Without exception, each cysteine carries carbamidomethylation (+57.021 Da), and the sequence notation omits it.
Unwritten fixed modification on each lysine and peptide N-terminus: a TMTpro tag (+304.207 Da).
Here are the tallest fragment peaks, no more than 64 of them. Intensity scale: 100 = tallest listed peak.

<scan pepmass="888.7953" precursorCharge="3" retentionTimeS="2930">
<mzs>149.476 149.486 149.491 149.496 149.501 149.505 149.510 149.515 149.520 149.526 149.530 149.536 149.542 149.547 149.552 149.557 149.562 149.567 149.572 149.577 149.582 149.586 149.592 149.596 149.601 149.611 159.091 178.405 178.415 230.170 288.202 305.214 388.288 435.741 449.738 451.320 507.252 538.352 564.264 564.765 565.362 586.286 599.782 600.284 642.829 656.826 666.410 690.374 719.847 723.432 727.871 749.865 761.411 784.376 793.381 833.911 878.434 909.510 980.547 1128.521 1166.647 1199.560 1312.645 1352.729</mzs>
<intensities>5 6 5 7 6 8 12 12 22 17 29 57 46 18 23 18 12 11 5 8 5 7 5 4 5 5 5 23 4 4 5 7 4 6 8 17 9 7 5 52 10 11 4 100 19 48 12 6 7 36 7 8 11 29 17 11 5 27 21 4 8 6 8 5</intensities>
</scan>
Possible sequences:
  QEQAHDDAIWSVAWGTNK (very high, 99%)
Mods: only the fixed ones; Formula: C106[13C]14H180N28[15N]4O36; Monoisotopic mass: 2663.3589 Da; Matched intensity: 50%; Species: Homo sapiens; Measured neutral mass: 2663.364 Da; Residues whose order the peaks leave open: Q1-Q3
Ions assigned: immonium W at 159.09 | whole tag at 305.21 | b5++ at 449.74 | y1 at 451.32 | b6++ at 507.25 | b7++ at 564.77 | y2 at 565.36 | b8++ at 600.28 | b9++ at 656.83 | y3 at 666.41 | b3 at 690.37 | y4 at 723.43 | b10++ at 749.87 | b4 at 761.41 | b11-H2O++ at 784.38 | b11++ at 793.38 | b12-H2O++ at 833.91 | b13++ at 878.43 | y5 at 909.51 | y6 at 980.55 | b7 at 1128.52 | y8 at 1166.65 | b8 at 1199.56 | b9 at 1312.65 | y9 at 1352.73

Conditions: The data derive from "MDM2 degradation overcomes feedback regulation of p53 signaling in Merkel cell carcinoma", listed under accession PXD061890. Source species: Homo sapiens. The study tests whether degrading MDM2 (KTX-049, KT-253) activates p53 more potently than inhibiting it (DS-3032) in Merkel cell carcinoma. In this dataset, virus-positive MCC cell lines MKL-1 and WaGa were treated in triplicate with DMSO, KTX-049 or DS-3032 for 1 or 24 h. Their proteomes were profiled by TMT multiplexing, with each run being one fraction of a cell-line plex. Protein cleavage by trypsin. Recorded with HCD fragmentation (instrument: Orbitrap Fusion Lumos).